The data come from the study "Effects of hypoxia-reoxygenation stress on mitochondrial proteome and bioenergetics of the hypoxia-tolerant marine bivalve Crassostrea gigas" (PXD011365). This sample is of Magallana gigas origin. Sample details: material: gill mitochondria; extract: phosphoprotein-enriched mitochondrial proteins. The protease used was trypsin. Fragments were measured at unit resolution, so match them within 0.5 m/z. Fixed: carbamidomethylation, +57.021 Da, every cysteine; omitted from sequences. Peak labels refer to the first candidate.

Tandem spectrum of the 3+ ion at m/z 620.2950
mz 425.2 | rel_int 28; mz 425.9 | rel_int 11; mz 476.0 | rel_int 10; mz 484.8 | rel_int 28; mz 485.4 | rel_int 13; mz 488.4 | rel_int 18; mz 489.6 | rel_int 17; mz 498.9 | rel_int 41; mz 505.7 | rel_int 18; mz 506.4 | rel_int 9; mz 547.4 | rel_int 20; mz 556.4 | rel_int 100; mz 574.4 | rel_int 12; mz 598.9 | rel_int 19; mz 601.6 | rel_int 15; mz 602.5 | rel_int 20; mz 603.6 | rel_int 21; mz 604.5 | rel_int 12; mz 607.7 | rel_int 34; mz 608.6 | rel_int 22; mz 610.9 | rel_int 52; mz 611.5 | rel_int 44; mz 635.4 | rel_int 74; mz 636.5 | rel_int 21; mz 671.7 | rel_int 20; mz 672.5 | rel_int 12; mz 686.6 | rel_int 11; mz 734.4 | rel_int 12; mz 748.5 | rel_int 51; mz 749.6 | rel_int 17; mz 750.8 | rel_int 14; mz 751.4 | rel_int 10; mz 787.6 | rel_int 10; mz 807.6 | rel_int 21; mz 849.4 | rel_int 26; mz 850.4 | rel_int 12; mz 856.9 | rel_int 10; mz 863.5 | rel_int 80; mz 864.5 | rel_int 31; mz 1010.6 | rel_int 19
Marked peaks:
556.4 → b9++
863.5 → y7+
635.4 → y5+
748.5 → y6+
498.9 → b8++
864.5 → y7+ isotope
425.2 → b7++
849.4 → b7+
636.5 → y5+ isotope
807.6 → b13++
547.4 → b9-H2O++
1010.6 → y8+
488.4 → y4+
749.6 → y6+ isotope
574.4 → b5+
850.4 → b7+ isotope
734.4 → b6+
686.6 → b11++
856.9 → b14++
Top hit: CGKLDCDFDLFEIVK
ID confidence: very high
Modifications: only the fixed ones
Molecular formula: C82H127N19O26S2
Calculated mass: 1857.8641 Da
Bond coverage: 9 of 14